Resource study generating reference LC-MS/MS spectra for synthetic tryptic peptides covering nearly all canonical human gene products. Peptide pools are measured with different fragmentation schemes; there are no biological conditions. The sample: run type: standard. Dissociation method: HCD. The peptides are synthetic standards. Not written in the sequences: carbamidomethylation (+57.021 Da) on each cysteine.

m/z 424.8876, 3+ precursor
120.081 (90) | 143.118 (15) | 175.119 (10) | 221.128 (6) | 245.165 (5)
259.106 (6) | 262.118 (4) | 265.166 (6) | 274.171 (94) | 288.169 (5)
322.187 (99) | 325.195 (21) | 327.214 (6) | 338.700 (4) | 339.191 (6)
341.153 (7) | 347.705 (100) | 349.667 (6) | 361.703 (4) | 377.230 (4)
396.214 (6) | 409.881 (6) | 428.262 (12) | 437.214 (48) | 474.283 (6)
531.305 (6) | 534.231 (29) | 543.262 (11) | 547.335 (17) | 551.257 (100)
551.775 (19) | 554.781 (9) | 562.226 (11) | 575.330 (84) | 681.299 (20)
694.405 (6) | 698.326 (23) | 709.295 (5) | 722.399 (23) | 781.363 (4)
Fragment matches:
120.081,immonium F
143.118,a2
175.119,y1
262.118,FN internal
288.169,b5++
322.187,y2
327.214,b3
341.153,y5-NH3++
349.667,y5++
361.703,b6++
428.262,b4
437.214,y3
534.231,y4-NH3
543.262,y8-NH3++
547.335,a5
551.257,y4
551.775,y8++
575.330,b5
681.299,y5-NH3
694.405,a6
698.326,y5
722.399,b6
Putative peptide: GLRTFFNDFR
Match confidence: 99%
PTMs: none | Molecular formula: C59H85N17O15 | Monoisotopic mass: 1271.6411 Da | Precursor mass error: -0.1 ppm | Intensity explained: 68% | Cleavages seen: 8 of 9 | Order not shown by the fragments: G1-L2